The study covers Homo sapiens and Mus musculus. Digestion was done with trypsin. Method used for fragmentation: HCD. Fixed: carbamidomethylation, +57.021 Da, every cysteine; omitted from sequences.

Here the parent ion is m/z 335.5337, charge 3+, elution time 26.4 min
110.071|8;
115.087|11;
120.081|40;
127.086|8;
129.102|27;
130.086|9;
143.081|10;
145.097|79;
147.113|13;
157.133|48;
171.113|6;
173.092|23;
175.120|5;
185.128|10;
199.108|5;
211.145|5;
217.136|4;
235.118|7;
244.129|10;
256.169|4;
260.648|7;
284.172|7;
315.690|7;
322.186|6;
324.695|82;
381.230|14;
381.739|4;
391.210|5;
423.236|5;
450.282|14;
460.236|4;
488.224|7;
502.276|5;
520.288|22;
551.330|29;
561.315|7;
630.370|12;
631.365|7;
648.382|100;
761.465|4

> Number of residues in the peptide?
9 residues long.

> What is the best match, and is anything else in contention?
TAALPTFRK
Match confidence: 99%

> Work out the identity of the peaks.
mz,ion
115.087,AA-CO internal
120.081,imm(F)
129.102,y1-H2O
130.086,y1-NH3
143.081,AA internal
145.097,a2
147.113,y1
157.133,AL-CO internal
171.113,PT-CO internal
173.092,b2
185.128,AL internal
199.108,PT internal
211.145,LP internal
244.129,b3
315.690,y5-H2O++
324.695,y5++
450.282,y3
502.276,PTFR internal
551.330,y4
630.370,y5-H2O
648.382,y5
761.465,y6

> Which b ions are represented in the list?
b2 and b3.